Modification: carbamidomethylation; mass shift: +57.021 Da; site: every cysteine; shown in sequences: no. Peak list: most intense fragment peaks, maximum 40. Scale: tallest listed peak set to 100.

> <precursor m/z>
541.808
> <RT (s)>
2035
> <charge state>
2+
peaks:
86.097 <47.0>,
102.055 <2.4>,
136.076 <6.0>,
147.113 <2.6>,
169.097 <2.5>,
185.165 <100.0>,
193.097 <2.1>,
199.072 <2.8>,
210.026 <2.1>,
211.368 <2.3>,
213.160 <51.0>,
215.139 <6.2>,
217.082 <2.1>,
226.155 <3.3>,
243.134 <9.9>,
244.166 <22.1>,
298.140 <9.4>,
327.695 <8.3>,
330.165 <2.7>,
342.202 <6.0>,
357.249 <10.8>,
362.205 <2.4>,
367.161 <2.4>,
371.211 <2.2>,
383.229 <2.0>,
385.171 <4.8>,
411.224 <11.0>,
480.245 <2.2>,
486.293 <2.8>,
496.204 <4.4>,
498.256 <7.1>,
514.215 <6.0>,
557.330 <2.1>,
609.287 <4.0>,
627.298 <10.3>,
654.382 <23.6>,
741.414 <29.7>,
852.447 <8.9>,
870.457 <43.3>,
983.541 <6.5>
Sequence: VLESPAELPK (prob. 0.99)
Mods: none | Chemical formula: C49H83N11O16 | Calculated monoisotopic mass: 1081.6019 Da | Intensity explained: 89% | Taxon: Synechocystis sp. | Neutral mass: 1081.601 Da
Fragment ions: 86.097 [immonium L/I], 102.055 [immonium E], 147.113 [y1], 169.097 [internal PA], 185.165 [a2], 199.072 [internal ES-18], 213.160 [b2], 215.139 [internal LE-28], 217.082 [internal ES], 226.155 [y2-18], 243.134 [internal LE], 244.166 [y2], 298.140 [internal PAE], 327.695 [y6^2], 330.165 [internal LES], 342.202 [b3], 357.249 [y3], 362.205 [y7-18^2], 371.211 [y7^2], 385.171 [internal ESPA], 411.224 [b4-18], 486.293 [y4], 557.330 [y5], 654.382 [y6], 741.414 [y7], 852.447 [y8-18], 870.457 [y8], 983.541 [y9]

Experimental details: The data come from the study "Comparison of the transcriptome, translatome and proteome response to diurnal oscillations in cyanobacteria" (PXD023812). The biological material was derived from Synechocystis sp. PCC 6803 substr. GT-I. Experimental condition: strain: PCC 6803 substrain GT-I; material: cells; medium: BG-11; setting: turbidostat photobioreactor, artificial day-night light regime, 7% CO2. Digested with trypsin. Spectra from Q Exactive HF, fragmentation method HCD.